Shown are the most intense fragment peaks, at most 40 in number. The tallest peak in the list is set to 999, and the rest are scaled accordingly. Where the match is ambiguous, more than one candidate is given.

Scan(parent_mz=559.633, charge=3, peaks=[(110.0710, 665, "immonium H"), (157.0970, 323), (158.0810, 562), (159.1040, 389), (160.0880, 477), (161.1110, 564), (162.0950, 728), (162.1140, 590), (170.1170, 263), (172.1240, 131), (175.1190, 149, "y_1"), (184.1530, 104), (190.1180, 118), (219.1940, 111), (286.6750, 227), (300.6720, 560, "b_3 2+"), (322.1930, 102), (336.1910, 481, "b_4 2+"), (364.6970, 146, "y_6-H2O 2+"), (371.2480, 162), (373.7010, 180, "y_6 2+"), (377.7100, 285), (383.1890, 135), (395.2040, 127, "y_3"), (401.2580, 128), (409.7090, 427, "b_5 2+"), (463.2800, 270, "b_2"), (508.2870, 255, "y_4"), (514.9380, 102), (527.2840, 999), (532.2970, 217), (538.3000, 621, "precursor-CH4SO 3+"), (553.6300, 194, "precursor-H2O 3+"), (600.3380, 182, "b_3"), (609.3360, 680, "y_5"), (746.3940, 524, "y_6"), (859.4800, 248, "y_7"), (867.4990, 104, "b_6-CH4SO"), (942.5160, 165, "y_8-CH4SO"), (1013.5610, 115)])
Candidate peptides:
1. [+304.2054]-TGHAM[+15.9949]LHTLYGR | almost certain, 99%
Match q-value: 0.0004 | Taxon: Phaeodactylum tricornutum | Precursor neutral mass: 1675.877 Da | Stretches of unproven order: T1-G2, Y10-G11

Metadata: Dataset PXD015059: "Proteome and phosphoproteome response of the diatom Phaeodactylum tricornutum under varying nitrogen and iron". Sample species: Phaeodactylum tricornutum. Experimental condition: material: cells. The digesting enzyme was trypsin. Analysis was carried out on LTQ Orbitrap Velos.